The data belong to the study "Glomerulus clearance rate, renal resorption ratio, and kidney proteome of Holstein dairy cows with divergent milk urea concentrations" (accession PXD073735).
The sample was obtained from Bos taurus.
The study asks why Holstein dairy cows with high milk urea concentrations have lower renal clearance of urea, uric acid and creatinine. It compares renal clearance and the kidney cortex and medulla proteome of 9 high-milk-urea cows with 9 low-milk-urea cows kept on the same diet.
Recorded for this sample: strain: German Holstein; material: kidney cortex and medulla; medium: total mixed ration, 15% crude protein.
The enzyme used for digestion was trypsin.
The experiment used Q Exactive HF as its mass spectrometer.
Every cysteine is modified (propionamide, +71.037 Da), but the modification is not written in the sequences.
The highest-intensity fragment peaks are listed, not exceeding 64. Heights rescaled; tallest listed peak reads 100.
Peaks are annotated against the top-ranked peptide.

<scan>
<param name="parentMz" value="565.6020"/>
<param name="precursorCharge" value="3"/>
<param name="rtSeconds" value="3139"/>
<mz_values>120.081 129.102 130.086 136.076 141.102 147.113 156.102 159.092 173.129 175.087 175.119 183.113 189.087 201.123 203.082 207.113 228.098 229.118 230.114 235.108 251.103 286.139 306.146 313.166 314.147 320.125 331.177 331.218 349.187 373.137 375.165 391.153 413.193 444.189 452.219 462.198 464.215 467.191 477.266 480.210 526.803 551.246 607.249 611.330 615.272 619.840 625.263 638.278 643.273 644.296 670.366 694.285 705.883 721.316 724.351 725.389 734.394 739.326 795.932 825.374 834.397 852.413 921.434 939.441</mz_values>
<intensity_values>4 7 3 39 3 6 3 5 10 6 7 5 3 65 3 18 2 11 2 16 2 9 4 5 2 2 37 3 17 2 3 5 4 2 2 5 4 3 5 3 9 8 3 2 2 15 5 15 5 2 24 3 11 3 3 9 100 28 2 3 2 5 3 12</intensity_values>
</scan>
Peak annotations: 147.113 = y1, 349.187 = y2, 464.215 = y3, 551.246 = y4, 638.278 = y5, 739.326 = y6, 852.413 = y7, 939.441 = y8, 235.108 = b2, 306.146 = b3, 480.210 = b5, 643.273 = b6, 129.102 = y1-18, 130.086 = y1-17, 331.177 = y2-18, 721.316 = y6-18, 834.397 = y7-18, 921.434 = y8-18, 375.165 = b4-18, 462.198 = b5-18, 625.263 = b6-18, 825.374 = b8-18, 207.113 = a2, 230.114 = AAS internal, 136.076 = Y immonium, 159.092 = W immonium
Peptide call: YAASSYLSLTSSDW(+15.99)K (prob. 90%)
Modifications: oxidation on W14
Elemental formula: C76H111N17O27
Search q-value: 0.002
Precursor neutral mass: 1693.784 Da
Stretches of unproven order: Y1-A2